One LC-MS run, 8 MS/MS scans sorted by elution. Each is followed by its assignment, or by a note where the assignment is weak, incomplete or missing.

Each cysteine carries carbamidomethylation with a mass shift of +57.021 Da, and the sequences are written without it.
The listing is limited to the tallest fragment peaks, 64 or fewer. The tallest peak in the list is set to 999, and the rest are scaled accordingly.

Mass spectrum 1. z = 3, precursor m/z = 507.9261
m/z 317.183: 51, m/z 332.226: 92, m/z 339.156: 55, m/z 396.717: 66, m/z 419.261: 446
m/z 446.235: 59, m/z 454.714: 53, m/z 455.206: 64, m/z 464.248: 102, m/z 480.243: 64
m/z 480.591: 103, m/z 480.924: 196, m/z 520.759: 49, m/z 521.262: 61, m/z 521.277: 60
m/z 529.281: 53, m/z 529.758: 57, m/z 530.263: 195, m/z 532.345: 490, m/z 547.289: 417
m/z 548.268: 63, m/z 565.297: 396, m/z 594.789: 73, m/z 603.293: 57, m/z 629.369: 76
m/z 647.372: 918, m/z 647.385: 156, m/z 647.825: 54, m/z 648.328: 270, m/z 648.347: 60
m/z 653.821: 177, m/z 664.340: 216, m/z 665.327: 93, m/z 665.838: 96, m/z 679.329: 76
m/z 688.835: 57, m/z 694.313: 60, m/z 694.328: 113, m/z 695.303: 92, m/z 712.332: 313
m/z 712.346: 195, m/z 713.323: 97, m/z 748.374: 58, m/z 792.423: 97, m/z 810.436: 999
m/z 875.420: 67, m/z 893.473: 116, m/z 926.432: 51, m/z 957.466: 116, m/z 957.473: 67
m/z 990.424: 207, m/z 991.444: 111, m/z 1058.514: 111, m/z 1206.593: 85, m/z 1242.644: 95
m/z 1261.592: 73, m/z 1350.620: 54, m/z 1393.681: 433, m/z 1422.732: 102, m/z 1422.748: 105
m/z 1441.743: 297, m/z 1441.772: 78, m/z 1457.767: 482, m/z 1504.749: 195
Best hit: KSTFTM(ox)YDLSGKK [very high, 99%]
Modified residues: oxidation on M6
Calculated mass: 1520.7545 Da
Explained intensity: 60%
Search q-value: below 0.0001
Fragment annotation:
* 317.183 = b3
* 332.226 = y3
* 396.717 = y7-H2O(2+)
* 419.261 = y4
* 446.235 = b4-H2O
* 464.248 = b4
* 520.759 = y9-H2O(2+)
* 521.262 = y9-H2O(2+) isotope
* 529.758 = y9(2+)
* 532.345 = y5
* 547.289 = b5-H2O
* 548.268 = b5-NH3
* 565.297 = b5
* 594.789 = y10-NH3(2+)
* 603.293 = y10(2+)
* 629.369 = y6-H2O
* 647.372 = y6
* 653.821 = y11(2+)
* 679.329 = b12-H2O(2+)
* 694.328 = b6-H2O
* 695.303 = b6-NH3
* 712.332 = b6
* 792.423 = y7-H2O
* 810.436 = y7
* 893.473 = y8-CH4SO
* 957.473 = y8
* 990.424 = b8
* 1058.514 = y9
* 1393.681 = y12

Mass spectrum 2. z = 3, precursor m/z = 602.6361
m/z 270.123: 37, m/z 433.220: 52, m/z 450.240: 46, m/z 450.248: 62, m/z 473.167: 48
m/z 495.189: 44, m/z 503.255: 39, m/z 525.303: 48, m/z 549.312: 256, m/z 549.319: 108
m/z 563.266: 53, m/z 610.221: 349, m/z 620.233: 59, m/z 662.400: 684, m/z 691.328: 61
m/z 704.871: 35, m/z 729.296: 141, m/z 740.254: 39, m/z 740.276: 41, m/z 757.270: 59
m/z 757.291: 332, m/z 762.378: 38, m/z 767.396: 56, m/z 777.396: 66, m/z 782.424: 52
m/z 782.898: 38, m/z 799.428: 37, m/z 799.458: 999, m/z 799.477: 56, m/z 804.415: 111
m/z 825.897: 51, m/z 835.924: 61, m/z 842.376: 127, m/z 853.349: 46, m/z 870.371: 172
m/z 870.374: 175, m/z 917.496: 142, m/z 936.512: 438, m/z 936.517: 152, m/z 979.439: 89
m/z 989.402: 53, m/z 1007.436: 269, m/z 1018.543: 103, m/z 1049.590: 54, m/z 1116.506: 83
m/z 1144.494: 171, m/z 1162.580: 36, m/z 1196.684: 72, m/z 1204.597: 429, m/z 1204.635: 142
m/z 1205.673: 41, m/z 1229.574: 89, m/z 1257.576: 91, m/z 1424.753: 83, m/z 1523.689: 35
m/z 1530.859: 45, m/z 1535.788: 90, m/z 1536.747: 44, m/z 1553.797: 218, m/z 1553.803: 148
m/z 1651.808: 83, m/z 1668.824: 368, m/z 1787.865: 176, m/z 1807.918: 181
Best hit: HDENNFIHHLVQFR [very high, 99%]
Modified residues: none
Calculated mass: 1804.8757 Da
Explained intensity: 60%
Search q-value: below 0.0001
Fragment annotation:
* 433.220 = y3-NH3
* 450.248 = y3
* 525.303 = y8(2+)
* 549.312 = y4
* 610.221 = b5
* 662.400 = y5
* 729.296 = a6
* 757.291 = b6
* 777.396 = y12(2+)
* 782.424 = y6-NH3
* 799.458 = y6
* 842.376 = a7
* 853.349 = b7-NH3
* 870.374 = b7
* 936.517 = y7
* 979.439 = a8
* 1007.436 = b8
* 1049.590 = y8
* 1144.494 = b9
* 1229.574 = a10
* 1257.576 = b10
* 1424.753 = y11
* 1535.788 = y12-H2O
* 1553.797 = y12
* 1651.808 = y13-NH3
* 1668.824 = y13

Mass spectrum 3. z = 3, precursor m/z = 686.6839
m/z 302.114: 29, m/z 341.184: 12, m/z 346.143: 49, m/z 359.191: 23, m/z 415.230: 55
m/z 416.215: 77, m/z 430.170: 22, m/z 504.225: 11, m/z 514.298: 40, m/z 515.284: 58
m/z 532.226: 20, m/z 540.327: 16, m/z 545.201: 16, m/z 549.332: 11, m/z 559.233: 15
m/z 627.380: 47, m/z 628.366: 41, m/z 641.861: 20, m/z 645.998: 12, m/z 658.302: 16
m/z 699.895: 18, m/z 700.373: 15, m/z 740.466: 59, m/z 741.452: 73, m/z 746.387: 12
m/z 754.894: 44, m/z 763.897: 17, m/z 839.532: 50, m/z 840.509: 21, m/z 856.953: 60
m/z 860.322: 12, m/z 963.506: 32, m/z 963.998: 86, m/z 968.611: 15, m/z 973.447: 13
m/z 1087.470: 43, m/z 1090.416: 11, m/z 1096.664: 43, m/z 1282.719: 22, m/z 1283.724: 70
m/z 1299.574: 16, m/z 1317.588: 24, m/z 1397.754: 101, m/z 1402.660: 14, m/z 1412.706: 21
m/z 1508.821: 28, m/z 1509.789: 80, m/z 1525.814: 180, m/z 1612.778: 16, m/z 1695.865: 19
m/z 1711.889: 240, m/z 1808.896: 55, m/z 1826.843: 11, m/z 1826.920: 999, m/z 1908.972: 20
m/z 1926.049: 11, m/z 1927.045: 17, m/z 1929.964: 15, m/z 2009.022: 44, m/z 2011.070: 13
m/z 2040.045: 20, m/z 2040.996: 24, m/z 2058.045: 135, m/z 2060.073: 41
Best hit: unidentified
A peptide near this m/z would explain some peaks: MVDWQDGEEKVIIVGPNK [z=3] - b3 346.143, y4 415.230, y5 514.298, b4 532.226, y6 627.380, y7 740.466, y8 839.532, b9 1090.416, y13 1397.754, y14 1525.814, y16 1826.920

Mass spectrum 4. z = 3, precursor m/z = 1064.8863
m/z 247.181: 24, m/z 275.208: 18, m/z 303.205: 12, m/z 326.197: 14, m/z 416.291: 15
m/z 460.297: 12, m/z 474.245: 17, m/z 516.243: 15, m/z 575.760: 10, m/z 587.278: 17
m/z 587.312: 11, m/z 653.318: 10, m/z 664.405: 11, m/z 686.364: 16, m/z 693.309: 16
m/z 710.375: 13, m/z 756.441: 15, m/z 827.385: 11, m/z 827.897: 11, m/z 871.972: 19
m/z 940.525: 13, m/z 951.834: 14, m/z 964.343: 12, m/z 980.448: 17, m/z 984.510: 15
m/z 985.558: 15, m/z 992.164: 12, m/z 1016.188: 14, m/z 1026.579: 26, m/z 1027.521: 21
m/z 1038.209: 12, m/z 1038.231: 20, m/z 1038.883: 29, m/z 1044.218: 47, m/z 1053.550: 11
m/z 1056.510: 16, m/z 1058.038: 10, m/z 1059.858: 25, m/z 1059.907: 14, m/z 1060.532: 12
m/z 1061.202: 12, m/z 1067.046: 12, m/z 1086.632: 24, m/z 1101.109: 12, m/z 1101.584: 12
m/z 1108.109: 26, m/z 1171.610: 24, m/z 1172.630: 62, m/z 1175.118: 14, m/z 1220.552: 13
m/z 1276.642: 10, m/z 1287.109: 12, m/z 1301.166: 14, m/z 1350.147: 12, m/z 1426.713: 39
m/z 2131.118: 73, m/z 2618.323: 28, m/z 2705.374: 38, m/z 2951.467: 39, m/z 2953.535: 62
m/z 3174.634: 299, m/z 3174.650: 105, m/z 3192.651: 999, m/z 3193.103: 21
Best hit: QLVFSEM(ox)GAYATHNVSNIKLENNSIIVGK [high, 90%]
Modified residues: oxidation on M7
Calculated mass: 3191.6285 Da
Explained intensity: 49%
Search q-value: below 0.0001
Fragment annotation:
* 303.205 = y3
* 416.291 = y4
* 664.405 = y12(2+)
* 686.364 = b6-H2O
* 756.441 = y14-NH3(2+)
* 984.510 = y27(3+)
* 1086.632 = y10
* 1171.610 = y22(2+)
* 1301.166 = y24-NH3(2+)
* 1426.713 = y26(2+)
* 2618.323 = y24
* 2705.374 = y25
* 2951.467 = y27
* 3192.651 = parent

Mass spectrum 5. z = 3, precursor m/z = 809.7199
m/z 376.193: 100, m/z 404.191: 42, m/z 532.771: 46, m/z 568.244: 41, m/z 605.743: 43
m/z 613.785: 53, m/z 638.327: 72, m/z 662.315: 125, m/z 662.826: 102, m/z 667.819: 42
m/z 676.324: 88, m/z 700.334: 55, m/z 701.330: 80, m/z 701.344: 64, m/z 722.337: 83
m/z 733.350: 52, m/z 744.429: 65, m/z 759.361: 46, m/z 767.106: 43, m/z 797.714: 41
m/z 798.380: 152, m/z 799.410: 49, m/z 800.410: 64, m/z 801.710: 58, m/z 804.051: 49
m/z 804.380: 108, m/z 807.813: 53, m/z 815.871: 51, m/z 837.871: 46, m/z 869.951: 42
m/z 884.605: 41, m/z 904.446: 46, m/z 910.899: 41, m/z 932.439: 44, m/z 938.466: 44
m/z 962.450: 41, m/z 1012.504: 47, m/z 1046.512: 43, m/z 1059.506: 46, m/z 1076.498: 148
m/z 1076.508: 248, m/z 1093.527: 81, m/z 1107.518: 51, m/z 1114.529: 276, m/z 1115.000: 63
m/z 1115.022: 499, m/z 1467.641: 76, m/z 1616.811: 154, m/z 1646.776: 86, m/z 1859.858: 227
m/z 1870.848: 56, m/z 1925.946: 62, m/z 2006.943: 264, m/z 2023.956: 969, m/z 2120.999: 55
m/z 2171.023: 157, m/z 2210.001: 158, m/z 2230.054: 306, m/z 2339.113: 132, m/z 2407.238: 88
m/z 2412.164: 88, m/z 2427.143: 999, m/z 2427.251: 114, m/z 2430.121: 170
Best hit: AQGFPLNHGDNSLNYVENFYK [high, 90%]
Modified residues: none
Calculated mass: 2426.1291 Da
Explained intensity: 55%
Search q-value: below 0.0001
Fragment annotation:
* 404.191 = b4
* 667.819 = b13-NH3(2+)
* 676.324 = b13(2+)
* 700.334 = y5
* 733.350 = b14(2+)
* 799.410 = y6
* 804.051 = parent-NH3(3+)
* 804.380 = parent-NH3(3+) isotope
* 904.446 = b9-H2O
* 962.450 = y7
* 1059.506 = b19(2+)
* 1076.508 = y8
* 1114.529 = y19(2+)
* 1115.022 = y19(2+) isotope
* 2006.943 = y17-NH3
* 2023.956 = y17
* 2171.023 = y18
* 2210.001 = y19-H2O
* 2339.113 = y20-NH3
* 2427.143 = parent

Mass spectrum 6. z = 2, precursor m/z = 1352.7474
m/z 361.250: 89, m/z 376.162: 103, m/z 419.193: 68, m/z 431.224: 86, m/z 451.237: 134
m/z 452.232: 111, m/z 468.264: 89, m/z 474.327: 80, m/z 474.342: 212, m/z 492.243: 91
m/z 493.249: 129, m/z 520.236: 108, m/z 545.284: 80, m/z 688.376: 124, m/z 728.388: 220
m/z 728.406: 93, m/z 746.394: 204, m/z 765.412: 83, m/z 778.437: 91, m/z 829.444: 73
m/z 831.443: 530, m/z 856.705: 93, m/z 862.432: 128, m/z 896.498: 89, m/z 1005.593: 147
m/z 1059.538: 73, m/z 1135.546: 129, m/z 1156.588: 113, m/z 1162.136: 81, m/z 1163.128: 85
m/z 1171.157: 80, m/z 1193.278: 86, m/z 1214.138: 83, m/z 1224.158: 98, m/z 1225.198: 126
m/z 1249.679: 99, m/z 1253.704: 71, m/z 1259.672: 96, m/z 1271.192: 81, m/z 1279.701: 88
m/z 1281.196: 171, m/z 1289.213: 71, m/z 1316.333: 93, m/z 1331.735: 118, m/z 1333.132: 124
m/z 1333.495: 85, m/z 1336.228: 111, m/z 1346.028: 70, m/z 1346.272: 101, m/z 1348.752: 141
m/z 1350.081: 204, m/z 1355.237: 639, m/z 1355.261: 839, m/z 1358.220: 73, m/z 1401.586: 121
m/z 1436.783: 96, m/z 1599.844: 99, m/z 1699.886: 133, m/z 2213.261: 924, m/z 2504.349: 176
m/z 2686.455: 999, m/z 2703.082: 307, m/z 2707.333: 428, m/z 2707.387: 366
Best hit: SIYQPNKPIDISELTPGTYILTIK [high, 90%]
Modified residues: none
Calculated mass: 2703.4735 Da
Explained intensity: 28%
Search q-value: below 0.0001
Fragment annotation:
* 361.250 = y3
* 419.193 = PGTY internal
* 474.327 = y4
* 492.243 = b4
* 831.443 = b7
* 1005.593 = y9
* 1059.538 = b19(2+)
* 1156.588 = b10
* 1162.136 = y21-H2O(2+)
* 1171.157 = y21(2+)
* 1214.138 = b22-H2O(2+)
* 1271.192 = b23-NH3(2+)
* 1279.701 = b23(2+)
* 1331.735 = y12-NH3
* 1348.752 = y12
* 1699.886 = b15
* 2213.261 = y20
* 2504.349 = y22

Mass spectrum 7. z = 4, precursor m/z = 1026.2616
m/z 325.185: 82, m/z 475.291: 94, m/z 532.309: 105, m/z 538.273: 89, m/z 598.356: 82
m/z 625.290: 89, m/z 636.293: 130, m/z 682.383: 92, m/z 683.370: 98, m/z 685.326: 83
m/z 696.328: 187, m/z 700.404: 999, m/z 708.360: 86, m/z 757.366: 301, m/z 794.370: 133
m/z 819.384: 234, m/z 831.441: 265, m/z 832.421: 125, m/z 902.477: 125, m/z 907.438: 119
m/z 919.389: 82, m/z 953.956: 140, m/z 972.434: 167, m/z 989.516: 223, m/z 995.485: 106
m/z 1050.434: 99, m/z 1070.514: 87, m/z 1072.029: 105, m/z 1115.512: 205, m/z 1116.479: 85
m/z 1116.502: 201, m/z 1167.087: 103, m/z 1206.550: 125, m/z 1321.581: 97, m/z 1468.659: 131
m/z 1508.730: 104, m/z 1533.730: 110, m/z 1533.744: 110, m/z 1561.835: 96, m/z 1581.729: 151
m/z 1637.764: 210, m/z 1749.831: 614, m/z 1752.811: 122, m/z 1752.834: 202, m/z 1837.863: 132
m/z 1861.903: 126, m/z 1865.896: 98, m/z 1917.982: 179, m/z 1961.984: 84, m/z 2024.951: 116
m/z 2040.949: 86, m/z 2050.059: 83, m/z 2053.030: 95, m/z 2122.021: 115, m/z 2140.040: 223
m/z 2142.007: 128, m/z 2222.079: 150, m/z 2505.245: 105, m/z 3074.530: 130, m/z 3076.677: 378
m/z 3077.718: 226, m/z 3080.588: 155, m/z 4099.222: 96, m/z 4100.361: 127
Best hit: unidentified

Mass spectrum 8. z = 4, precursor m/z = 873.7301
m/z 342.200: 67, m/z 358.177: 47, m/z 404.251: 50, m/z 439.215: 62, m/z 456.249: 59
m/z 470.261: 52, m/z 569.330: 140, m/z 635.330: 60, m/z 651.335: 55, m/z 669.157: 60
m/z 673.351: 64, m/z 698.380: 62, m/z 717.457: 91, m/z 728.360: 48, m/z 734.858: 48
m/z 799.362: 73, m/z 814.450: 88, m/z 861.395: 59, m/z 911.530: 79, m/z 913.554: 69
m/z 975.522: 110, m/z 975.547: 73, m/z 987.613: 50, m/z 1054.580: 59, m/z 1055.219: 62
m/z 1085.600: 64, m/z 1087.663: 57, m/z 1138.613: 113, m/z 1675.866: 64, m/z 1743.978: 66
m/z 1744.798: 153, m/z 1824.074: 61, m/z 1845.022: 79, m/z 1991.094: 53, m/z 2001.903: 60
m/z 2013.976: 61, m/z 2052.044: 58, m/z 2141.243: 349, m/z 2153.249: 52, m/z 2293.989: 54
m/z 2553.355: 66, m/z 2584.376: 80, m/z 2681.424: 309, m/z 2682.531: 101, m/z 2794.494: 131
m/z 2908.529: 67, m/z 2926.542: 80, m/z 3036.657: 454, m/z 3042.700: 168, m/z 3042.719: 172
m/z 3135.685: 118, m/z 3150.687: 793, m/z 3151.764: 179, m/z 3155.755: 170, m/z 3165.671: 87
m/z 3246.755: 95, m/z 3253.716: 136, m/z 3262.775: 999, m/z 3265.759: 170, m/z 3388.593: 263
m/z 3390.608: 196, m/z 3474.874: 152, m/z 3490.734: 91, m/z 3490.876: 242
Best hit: DLLNIELPHKVNDFTFEITDLLGHSLIKEK [high, 90%]
Modified residues: none
Calculated mass: 3490.8712 Da
Explained intensity: 31%
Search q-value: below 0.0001
Fragment annotation:
* 342.200 = b3
* 404.251 = y3
* 439.215 = b4-NH3
* 456.249 = b4
* 470.261 = LNIE internal
* 569.330 = b5
* 698.380 = b6
* 717.457 = y6
* 911.530 = y8
* 1991.094 = y17
* 2584.376 = y22
* 2681.424 = y23
* 2794.494 = y24
* 3036.657 = y26
* 3150.687 = y27
* 3246.755 = y28-NH3

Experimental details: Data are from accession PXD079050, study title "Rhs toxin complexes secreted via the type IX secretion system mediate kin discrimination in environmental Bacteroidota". Organism(s): Chryseobacterium nematophagum. Experimental condition: material: culture supernatant (secreted proteins); genotype: wild type; time: overnight culture; extract: TCA precipitation. Protein cleavage by trypsin. MS used: timsTOF HT.